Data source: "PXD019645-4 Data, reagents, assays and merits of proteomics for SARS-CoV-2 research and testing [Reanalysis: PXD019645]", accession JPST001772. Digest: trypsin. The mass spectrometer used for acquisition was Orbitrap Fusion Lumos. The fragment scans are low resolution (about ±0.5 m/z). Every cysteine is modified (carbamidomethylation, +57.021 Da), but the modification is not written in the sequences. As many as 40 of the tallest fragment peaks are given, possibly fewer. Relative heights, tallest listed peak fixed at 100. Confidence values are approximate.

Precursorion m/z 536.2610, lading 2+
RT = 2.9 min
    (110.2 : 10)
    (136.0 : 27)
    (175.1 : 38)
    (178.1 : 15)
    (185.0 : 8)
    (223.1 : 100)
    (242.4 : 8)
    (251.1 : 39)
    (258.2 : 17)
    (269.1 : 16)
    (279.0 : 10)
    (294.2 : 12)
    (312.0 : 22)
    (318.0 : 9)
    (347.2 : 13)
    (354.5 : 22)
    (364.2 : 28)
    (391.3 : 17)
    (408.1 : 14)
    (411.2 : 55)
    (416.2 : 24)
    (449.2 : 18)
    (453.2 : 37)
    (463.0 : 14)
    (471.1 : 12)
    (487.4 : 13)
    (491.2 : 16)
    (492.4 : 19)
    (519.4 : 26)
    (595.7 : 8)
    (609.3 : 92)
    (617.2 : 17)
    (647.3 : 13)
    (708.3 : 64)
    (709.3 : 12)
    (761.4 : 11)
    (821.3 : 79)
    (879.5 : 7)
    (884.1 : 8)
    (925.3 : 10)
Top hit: SYLVCHHR, 99%
Theoretical neutral mass: 1070.5080 Da
Precursor mass error: -0.5 ppm
Matched intensity: 60%
Precursor neutral mass: 1070.507 Da
Order not shown by the fragments: S1-Y2
What each peak is:
136.0 imm. Y
175.1 y1
223.1 a2
251.1 b2
294.2 y2-H2O
312.0 y2
364.2 b3
411.2 y6²⁺
449.2 y3
609.3 y4
708.3 y5
709.3 y5 isotope
821.3 y6
879.5 b7-H2O